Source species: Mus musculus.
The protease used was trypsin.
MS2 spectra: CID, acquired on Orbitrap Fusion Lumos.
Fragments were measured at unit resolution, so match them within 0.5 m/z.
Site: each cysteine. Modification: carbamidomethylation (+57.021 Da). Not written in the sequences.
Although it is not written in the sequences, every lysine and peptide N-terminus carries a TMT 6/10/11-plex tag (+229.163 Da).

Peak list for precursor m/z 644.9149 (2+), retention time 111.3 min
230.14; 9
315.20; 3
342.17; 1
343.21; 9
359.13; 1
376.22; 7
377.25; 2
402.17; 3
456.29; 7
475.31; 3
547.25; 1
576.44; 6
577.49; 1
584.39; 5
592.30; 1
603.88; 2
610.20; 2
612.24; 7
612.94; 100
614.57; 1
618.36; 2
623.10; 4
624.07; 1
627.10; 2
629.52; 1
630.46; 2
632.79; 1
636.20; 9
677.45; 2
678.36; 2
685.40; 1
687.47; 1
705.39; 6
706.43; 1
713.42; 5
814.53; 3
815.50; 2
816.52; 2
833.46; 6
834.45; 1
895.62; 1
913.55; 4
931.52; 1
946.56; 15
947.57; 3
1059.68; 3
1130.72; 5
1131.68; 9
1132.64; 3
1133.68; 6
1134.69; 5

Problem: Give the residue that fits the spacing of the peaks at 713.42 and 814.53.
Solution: The match is threonine (T): gap 101.11, residue mass 101.05.

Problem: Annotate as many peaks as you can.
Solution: 376.22 -> y1 | 475.31 -> y2 | 576.44 -> y3 | 705.39 -> y4 | 833.46 -> y5 | 946.56 -> y6 | 343.21 -> b1 | 456.29 -> b2 | 584.39 -> b3 | 713.42 -> b4 | 814.53 -> b5 | 913.55 -> b6 | 315.20 -> a1 | 636.20 -> precursor-H2O^2 | 377.25 -> y1 M+1 | 577.49 -> y3 M+1 | 706.43 -> y4 M+1 | 834.45 -> y5 M+1 | 947.57 -> y6 M+1

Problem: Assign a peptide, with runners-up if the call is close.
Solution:
1. ILQETVK - 99%

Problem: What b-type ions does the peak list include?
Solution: b1, b2, b3, b4, b5 and b6.